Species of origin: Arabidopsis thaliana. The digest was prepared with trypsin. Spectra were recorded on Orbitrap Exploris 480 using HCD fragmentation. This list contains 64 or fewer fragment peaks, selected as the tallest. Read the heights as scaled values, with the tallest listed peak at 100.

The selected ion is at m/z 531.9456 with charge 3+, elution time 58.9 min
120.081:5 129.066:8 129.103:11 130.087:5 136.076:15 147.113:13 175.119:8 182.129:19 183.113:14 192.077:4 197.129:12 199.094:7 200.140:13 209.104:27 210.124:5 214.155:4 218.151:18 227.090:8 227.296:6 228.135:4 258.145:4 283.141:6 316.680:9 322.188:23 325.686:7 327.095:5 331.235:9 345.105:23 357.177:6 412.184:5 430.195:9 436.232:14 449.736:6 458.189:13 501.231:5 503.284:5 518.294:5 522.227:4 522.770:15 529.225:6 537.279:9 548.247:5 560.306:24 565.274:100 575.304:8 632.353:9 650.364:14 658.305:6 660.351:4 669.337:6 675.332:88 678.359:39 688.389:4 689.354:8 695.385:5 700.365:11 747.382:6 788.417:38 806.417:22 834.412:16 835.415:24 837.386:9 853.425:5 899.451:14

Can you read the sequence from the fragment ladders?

The 3+ precursor ion, m/z 531.9456, has neutral mass 1592.815 Da.

y series read C-terminus first; origin at water plus a proton (19.018):
y1 147.113: +128.095 = K
y2 218.151: +71.038 = A
y3 331.235: +113.084 = L/I
y5 503.284: +172.049 = a gap consistent with D + G
y6 560.306: +57.022 = G
y7 675.332: +115.026 = perhaps D
y8 788.417: +113.085 = L/I
Gap from the last y ion to MH+: 805.41 = a stretch of undetermined residues

Series: b; read from: N-terminus; start: a proton (1.007):
b2 209.104: +208.097 = a gap consistent with A + H
b3 322.188: +113.084 = L/I
b4 436.232: +114.044 = N
b5 565.274: +129.042 = E
b6 678.359: +113.085 = L/I
b7 806.417: +128.058 = Q

The steps fix [gap 208.097]LNELQL[gap 115.026]G[gap 172.049]LAK, where a mass stands for residues that they leave open. I and L are not distinguished.

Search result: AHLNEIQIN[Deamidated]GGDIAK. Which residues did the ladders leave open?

Gap 208.097 -> AH (208.096)
Gap 115.026 -> N[Deamidated] (115.027)
Gap 172.049 -> GD (172.048)
The whole peptide comes to 1592.816 Da, against 1592.815 measured.

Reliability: 0.99
Matched peaks:
b5	565.274
y7	675.332
b6	678.359
y8	788.417
b2	209.104
y6	560.306
b3	322.188
internal N[Deamidated]GGD	345.105
b7	806.417
y2	218.151
y9-NH3	899.451
b4	436.232
a6	650.364
y2-H2O	200.140
y1	147.113
y1-H2O	129.103
b10-H2O(2+)	537.279
y3	331.235
b5(2+)	283.141
internal LNE	357.177
y9-H2O(2+)	449.736
y7-NH3	658.305
y1-NH3	130.087
b5-NH3	548.247
y5	503.284
b6-H2O	660.351
internal LN	228.135